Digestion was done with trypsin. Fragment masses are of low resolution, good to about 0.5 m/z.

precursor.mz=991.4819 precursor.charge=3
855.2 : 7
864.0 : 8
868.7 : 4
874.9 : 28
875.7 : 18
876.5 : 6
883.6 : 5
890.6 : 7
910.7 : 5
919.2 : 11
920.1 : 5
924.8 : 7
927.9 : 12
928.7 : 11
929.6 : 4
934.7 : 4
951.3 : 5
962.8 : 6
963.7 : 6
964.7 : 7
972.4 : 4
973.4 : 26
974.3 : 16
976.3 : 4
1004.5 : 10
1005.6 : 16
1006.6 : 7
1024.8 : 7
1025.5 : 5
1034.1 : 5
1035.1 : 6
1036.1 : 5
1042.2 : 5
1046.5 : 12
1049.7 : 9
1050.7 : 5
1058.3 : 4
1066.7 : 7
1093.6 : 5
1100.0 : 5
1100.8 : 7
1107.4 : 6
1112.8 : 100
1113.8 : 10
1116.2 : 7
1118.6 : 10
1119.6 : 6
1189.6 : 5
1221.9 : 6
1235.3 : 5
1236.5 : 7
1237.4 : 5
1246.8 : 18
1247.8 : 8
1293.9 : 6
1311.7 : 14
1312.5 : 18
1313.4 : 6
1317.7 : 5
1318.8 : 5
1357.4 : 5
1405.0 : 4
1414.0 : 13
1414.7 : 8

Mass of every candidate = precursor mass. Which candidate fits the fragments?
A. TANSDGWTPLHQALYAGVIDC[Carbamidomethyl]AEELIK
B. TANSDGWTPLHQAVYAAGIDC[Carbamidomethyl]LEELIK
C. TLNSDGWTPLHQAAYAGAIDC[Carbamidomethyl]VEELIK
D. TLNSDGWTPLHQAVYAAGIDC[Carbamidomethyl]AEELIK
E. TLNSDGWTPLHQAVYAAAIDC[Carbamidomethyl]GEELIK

Option C, TLNSDGWTPLHQAAYAGAIDC[Carbamidomethyl]VEELIK. The matched b and y ions number 7 for A, 5 for B, 17 for C, 8 for D and 10 for E.

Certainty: high
Marked peaks: 1112.8 -> b21-H2O(2+); 1246.8 -> y11; 1005.6 -> y8; 1414.0 -> b26(2+); 927.9 -> b18(2+); 919.2 -> b18-H2O(2+); 1118.6 -> y9; 1049.7 -> y19(2+); 1247.8 -> y11+i; 1006.6 -> y8+i; 890.6 -> y7; 1119.6 -> y9+i; 1189.6 -> y10; 1318.8 -> y12+i; 1317.7 -> y12